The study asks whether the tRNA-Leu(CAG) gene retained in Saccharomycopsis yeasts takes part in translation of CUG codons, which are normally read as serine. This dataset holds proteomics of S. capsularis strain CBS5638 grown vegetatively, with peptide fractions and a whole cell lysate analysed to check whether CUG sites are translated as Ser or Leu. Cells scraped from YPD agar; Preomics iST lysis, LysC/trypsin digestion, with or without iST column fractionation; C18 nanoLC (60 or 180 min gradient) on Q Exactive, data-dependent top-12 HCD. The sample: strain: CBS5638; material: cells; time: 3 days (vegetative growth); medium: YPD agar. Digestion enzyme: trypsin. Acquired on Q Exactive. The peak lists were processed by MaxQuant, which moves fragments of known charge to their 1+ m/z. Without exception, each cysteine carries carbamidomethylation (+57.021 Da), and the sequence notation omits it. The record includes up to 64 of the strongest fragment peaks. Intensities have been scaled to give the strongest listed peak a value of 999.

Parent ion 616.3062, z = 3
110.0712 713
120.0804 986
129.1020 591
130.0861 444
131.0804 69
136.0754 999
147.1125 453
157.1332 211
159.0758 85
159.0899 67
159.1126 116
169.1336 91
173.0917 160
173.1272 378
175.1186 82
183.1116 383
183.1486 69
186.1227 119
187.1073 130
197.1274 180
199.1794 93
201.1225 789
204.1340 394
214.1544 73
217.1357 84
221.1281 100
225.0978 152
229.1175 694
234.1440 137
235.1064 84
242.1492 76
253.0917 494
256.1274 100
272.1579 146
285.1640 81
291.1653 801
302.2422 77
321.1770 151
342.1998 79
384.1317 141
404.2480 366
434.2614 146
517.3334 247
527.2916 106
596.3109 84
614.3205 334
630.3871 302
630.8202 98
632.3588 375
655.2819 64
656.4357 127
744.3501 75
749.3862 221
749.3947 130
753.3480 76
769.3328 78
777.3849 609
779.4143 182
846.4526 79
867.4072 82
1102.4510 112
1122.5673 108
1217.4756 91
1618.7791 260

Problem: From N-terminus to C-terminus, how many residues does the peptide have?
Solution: The peptide is 17 residues long.

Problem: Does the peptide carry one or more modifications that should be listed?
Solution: The answer is no.

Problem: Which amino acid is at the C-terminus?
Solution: It is lysine (K).

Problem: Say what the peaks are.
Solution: 120.0804 = imm. F; 291.1653 = y3; 201.1225 = a2; 110.0712 = imm. H; 229.1175 = b2; 129.1020 = y1-H2O; 253.0917 = int DH; 147.1125 = y1; 130.0861 = y1-NH3; 204.1340 = y2; 632.3588 = y6; 404.2480 = y4; 1618.7791 = y15; 517.3334 = y5; 779.4143 = y7; 225.0978 = int DH-CO; 384.1317 = int MDH; 187.1073 = y2-NH3; 186.1227 = y2-H2O; 1122.5673 = y11; 159.0758 = int GT; 867.4072 = y16^2+; 342.1998 = b3; 753.3480 = y14^2+; 744.3501 = y14-H2O^2+; 131.0804 = int GT-CO

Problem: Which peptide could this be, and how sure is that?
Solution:
  LDLMDHGTNAFDILSGK [99%]

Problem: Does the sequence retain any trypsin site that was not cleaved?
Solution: No, none.

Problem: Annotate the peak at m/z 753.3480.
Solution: The peak at m/z 753.3480 is assigned to y14^2+, which represents the last 14 residues (MDHGTNAFDILSGK), charge 2+.

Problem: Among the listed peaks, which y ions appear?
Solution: y1, y2, y3, y4, y5, y6, y7, y11, y14, y15 and y16.